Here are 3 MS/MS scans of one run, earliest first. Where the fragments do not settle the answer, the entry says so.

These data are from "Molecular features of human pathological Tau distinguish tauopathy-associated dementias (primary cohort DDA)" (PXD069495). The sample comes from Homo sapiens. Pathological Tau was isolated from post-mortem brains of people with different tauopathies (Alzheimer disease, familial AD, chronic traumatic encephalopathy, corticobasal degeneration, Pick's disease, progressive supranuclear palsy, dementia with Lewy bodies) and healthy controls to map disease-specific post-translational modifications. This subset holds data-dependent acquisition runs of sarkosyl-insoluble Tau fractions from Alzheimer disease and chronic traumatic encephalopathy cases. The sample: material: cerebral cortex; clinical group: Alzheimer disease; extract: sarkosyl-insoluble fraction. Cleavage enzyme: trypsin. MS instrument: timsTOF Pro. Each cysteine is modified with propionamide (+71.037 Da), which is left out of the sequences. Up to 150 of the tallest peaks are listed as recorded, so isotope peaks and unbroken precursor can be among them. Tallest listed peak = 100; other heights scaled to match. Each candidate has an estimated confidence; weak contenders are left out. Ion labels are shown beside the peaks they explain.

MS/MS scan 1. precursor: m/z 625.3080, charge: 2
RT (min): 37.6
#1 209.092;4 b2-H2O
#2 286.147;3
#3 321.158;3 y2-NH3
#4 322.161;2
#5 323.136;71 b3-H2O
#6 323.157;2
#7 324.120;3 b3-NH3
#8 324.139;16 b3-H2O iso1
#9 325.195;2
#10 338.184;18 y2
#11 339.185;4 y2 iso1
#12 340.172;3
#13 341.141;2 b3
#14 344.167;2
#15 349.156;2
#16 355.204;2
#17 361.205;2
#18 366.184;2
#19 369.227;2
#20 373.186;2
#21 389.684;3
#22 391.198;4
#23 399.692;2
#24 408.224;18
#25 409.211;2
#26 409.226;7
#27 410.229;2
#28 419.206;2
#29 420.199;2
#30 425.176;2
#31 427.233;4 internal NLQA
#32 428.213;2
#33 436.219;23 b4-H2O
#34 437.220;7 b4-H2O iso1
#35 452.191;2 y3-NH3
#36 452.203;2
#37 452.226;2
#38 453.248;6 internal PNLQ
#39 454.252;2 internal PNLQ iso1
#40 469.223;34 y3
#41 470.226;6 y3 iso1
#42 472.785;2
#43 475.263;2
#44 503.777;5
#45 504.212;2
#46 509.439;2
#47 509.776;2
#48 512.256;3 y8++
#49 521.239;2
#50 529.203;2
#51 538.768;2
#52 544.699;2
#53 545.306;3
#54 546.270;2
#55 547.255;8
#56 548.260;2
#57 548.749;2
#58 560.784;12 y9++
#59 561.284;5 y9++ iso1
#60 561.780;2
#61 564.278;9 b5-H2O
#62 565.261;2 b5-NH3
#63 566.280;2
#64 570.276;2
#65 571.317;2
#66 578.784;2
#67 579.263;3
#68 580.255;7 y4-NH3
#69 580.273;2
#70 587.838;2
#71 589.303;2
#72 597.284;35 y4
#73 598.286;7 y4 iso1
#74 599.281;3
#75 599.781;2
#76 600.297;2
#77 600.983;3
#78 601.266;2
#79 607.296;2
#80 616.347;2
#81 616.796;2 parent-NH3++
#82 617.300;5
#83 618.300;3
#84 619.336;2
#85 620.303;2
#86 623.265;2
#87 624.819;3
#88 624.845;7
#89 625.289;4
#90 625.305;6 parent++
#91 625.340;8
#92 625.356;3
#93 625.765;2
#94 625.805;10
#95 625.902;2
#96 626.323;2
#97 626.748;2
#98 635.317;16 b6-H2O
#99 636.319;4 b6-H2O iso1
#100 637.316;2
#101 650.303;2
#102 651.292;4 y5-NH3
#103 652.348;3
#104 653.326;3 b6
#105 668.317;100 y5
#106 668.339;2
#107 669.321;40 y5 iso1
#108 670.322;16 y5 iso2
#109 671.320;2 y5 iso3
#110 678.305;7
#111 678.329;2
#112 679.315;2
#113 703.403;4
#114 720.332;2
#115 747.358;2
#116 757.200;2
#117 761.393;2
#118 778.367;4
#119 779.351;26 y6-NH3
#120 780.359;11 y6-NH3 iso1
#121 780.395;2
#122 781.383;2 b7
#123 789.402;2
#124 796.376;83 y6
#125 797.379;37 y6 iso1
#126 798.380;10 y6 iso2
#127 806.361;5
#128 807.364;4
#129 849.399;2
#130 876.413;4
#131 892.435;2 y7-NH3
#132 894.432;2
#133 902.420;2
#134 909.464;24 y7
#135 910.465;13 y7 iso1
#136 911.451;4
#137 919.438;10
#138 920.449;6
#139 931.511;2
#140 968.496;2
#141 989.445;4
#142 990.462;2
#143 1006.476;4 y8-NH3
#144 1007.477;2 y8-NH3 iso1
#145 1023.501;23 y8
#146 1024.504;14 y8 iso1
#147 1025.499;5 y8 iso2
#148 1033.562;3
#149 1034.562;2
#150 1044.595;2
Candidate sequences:
1) EPNLQAQMYR [0.99]
Cleavages seen: 8 of 9
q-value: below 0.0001
Species: Homo sapiens
Observed mass: 1248.601 Da

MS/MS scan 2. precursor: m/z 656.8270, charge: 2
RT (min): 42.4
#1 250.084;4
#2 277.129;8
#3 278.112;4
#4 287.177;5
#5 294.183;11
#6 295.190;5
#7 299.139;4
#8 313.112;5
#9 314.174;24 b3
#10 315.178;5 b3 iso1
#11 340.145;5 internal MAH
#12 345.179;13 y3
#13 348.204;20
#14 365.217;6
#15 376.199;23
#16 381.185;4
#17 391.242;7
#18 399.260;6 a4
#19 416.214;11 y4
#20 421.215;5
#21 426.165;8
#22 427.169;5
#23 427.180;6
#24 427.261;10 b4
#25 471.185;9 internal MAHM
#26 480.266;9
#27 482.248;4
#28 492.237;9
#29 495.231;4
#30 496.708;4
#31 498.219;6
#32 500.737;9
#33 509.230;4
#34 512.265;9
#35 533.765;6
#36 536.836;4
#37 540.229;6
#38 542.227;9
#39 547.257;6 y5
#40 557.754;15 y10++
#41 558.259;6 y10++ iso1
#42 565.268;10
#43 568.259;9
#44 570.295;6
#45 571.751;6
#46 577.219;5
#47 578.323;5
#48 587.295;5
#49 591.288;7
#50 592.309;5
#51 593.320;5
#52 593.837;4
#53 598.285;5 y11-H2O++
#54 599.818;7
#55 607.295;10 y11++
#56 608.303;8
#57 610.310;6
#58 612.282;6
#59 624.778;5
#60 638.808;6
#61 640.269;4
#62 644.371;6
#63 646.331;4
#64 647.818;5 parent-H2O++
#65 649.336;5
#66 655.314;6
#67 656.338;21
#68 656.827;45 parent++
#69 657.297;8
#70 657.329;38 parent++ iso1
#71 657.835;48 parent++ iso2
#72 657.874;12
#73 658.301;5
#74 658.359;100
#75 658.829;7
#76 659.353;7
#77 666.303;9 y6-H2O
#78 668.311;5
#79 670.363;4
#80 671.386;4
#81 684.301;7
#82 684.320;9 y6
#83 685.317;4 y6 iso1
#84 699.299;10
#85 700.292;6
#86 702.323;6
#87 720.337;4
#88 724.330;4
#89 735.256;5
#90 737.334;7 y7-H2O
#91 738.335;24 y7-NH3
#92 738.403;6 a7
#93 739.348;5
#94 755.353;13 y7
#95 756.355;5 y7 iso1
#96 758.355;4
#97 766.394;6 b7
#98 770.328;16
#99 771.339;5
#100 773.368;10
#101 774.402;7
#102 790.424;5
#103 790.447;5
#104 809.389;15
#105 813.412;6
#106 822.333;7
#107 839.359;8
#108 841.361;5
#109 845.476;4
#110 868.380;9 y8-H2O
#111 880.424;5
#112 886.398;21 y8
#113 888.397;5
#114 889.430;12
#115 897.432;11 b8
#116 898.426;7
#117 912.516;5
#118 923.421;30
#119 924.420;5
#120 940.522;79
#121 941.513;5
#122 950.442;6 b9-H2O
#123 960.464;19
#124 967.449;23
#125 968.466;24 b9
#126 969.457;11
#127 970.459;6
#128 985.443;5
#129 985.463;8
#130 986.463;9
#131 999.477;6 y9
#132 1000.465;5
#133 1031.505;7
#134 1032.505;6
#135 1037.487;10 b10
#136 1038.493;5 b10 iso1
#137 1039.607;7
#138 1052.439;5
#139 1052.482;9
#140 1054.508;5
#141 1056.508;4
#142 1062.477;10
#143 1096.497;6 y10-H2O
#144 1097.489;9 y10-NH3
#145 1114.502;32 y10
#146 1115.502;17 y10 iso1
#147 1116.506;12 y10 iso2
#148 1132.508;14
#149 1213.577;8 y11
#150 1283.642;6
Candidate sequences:
1) VVDLMAHMAS(-18.01)KE [0.50]
2) VVDLMAHMASKE(-18.01) [0.40]
Localization is not certain.
Species: Homo sapiens
Observed mass: 1311.639 Da

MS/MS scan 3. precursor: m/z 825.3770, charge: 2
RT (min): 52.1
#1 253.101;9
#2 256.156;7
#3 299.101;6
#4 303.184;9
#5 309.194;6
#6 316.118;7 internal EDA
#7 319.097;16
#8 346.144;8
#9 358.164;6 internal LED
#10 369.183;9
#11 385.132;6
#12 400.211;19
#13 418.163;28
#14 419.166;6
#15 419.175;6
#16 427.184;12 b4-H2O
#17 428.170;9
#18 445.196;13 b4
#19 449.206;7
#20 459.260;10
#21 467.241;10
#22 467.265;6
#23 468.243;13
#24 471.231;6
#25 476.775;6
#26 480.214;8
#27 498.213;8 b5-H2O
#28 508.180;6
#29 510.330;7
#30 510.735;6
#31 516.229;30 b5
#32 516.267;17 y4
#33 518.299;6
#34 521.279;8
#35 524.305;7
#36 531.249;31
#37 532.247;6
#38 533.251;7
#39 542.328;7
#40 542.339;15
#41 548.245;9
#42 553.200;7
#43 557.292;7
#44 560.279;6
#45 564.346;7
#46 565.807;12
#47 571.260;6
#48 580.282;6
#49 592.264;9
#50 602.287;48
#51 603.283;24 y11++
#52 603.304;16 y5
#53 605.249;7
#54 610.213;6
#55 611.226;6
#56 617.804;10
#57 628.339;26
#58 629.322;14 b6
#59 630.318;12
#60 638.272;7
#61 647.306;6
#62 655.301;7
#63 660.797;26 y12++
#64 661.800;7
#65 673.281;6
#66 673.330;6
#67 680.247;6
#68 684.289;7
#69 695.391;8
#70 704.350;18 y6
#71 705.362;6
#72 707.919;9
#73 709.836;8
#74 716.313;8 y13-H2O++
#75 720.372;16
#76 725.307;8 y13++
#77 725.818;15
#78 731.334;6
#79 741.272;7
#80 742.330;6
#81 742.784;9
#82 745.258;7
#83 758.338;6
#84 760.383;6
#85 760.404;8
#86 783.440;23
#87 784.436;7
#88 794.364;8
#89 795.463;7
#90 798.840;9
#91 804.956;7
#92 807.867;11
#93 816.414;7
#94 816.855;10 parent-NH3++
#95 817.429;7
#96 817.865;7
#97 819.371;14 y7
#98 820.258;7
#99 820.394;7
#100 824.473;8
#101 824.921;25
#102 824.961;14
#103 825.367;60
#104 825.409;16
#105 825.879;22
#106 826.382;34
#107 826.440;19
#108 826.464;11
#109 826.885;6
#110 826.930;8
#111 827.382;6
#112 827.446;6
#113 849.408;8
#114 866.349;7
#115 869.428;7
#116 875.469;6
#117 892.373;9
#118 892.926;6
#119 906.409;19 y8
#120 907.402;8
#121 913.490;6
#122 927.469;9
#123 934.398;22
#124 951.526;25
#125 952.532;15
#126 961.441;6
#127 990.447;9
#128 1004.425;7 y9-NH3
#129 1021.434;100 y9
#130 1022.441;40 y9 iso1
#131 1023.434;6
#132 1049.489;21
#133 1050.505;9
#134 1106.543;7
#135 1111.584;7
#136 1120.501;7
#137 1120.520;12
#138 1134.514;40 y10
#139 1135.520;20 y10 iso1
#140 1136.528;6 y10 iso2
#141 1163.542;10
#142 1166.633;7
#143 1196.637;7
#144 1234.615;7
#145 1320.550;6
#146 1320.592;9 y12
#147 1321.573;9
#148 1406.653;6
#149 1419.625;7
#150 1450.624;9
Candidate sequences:
1) SLEDALS(+27.99)SDTSGHFR [0.60]
2) SLEDALSS(+27.99)DTSGHFR [0.30]
Localization is not certain.
Species: Homo sapiens
Observed mass: 1648.739 Da